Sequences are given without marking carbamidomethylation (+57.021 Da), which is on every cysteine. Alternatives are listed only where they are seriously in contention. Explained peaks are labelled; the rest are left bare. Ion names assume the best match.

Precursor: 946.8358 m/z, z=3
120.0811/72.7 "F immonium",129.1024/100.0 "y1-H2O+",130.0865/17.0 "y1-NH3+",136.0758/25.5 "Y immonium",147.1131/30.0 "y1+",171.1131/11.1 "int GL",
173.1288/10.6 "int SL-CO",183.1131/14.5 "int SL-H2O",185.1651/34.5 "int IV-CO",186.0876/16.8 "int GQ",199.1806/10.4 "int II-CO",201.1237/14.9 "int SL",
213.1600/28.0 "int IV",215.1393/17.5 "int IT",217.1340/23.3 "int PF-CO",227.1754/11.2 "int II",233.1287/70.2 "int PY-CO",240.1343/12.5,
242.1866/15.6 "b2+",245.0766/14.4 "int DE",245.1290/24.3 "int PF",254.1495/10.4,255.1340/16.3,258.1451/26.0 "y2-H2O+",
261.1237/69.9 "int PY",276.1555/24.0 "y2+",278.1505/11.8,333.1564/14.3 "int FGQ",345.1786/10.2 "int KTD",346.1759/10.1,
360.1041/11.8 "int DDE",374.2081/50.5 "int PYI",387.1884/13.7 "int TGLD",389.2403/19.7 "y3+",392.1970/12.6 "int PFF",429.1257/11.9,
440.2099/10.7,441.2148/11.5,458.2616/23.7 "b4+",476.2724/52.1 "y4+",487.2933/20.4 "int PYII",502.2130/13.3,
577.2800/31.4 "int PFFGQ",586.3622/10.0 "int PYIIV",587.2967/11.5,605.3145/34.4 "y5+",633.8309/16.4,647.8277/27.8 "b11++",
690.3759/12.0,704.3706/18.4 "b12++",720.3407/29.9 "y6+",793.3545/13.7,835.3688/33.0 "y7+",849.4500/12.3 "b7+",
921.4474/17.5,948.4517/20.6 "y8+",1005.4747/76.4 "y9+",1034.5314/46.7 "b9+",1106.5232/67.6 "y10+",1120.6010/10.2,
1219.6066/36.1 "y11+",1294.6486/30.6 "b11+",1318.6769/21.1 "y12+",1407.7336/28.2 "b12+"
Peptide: IKTDPFFGQPYIIVITGLDDESLEK
Certainty: almost certain
Molecular formula: C132H204N28O41; Calculated monoisotopic mass: 2837.4739 Da; Mass error: +4.1 ppm; Share of listed intensity explained: 88%; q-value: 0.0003; Protein: DNA-binding response regulator (TDE_0855, Q73PE4); Position in protein: 136-160; Neutral mass: 2837.486 Da; Order not fixed by the main ion series: I1-K2, T3-D4, P5-F7, G8-Q9, P10-Y11

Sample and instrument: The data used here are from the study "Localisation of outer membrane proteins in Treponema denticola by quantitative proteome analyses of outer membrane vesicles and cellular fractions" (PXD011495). The sample derives from Treponema denticola ATCC 35405. For digestion, trypsin was used. Acquisition: HCD on Q Exactive.